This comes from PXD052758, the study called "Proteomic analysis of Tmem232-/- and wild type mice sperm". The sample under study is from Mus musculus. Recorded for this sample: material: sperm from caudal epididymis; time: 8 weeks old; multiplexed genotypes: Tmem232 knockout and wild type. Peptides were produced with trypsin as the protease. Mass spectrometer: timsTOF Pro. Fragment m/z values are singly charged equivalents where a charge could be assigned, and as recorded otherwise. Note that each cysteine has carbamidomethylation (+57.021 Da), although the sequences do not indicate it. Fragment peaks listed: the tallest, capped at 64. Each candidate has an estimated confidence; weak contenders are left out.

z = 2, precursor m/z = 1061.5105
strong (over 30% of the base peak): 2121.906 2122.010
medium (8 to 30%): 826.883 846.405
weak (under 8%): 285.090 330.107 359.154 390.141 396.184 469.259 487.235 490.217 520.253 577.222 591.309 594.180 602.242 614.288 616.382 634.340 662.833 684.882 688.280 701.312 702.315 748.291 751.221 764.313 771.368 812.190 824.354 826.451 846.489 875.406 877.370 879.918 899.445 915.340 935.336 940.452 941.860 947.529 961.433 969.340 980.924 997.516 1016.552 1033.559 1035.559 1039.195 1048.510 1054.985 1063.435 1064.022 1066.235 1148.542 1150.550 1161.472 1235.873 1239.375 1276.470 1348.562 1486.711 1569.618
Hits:
1) AGEADGTVCEVSTAGTTLLNR: good
Calculated mass: 2121.0008 Da
Matched intensity: 17%
Measured neutral mass: 2121.006 Da
Identified fragments: parent at 2122.010; y10 at 1033.559; b14 at 1348.562; y10-NH3 at 1016.552; y5 at 616.382; b7 at 602.242; b8 at 701.312